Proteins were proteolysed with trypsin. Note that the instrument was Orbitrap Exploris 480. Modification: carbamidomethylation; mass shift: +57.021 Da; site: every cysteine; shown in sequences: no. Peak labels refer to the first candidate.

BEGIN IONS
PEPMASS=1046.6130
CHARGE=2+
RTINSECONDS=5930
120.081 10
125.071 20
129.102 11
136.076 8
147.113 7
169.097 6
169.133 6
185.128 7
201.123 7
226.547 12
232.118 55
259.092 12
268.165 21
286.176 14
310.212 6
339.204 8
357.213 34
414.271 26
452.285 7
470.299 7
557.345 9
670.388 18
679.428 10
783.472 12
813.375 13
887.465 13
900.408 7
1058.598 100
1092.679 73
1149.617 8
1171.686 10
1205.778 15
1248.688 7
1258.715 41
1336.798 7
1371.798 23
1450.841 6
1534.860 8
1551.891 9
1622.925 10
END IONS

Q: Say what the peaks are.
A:
147.11: y1+
414.27: y4+
670.39: y7+
783.47: y8+
1092.68: y11+
1336.80: y13+
1450.84: y14+
1551.89: y15+
1622.93: y16+
286.18: b3+
357.21: b4+
470.30: b5+
887.47: b9+
129.10: y1-H2O+
1534.86: y15-NH3+
268.17: b3-H2O+
339.20: b4-H2O+
452.29: b5-H2O+
185.13: int IA
310.21: int PIV

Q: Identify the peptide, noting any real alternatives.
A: ATIAIATNMIPIVIGAQPGLK
Confidence in the match: 98%

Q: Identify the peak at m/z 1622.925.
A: What appears at m/z 1622.925 is y16+, namely the last 16 residues (ATNMIPIVIGAQPGLK), charge 1+.

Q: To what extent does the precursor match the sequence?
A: Against the calculated m/z of 1046.6136, the error is -0.5 ppm.